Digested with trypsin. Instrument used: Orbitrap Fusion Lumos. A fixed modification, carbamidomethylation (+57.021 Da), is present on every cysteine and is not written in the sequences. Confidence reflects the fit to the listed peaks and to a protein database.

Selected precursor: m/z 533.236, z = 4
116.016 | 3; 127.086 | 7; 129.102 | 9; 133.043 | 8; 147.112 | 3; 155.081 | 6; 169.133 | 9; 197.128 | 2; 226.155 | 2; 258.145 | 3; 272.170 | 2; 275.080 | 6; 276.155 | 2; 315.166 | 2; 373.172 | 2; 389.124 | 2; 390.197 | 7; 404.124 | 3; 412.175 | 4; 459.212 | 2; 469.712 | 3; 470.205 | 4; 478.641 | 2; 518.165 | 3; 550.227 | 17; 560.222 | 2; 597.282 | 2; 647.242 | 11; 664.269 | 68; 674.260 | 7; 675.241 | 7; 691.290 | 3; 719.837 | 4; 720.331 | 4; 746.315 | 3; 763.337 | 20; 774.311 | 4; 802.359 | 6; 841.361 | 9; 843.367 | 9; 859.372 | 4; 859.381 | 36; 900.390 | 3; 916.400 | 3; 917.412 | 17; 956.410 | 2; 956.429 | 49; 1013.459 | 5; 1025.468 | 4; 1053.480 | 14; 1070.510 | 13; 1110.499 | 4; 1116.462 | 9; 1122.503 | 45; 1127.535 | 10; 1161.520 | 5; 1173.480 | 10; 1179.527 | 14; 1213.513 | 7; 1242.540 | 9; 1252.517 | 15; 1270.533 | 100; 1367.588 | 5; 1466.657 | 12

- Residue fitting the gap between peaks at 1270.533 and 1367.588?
  The gap is 97.055, which matches proline (P), residue mass 97.053.

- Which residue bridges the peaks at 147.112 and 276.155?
  The distance between the peaks is 129.043, which fits the residue mass of glutamate (E), 129.043.

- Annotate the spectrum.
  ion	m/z
y1 +K	147.112
y2 +E	276.155
y3 +N	390.197
y4 +C	550.227
y5 +N	664.269
y6 +V	763.337
y8 +GP	917.412
y8^2	459.212
b3 +KGE	315.166
b6 +DED	674.260
b7 +K	802.359
b8 +G	859.381
b9 +P	956.429
b10 +P	1053.480
b11 +C	1213.513
b12 +G	1270.533
b13 +P	1367.588
b14 +V	1466.657
y1-18	129.102
y2-18	258.145
y3-17	373.172
y5-17	647.242
y6-17	746.315
y7-17	843.367
y8-17	900.390
y13-18^2	719.837
b8-18	841.361
b9-18^2	469.712
b9-17^2	470.205
b12-18	1252.517
a12	1242.540
internal-GP-28	127.086
internal-GP	155.081
internal-PV-28	169.133
internal-PV	197.128
internal-NC	275.080
internal-NCN	389.124
internal-CNE	404.124
internal-NCNE	518.165
immonium C(cam)	133.043

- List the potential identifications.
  {"KGEDEDKGPPCGPVNCNEK": "confident"}

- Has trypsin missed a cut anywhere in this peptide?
  2, located after K1 and K7.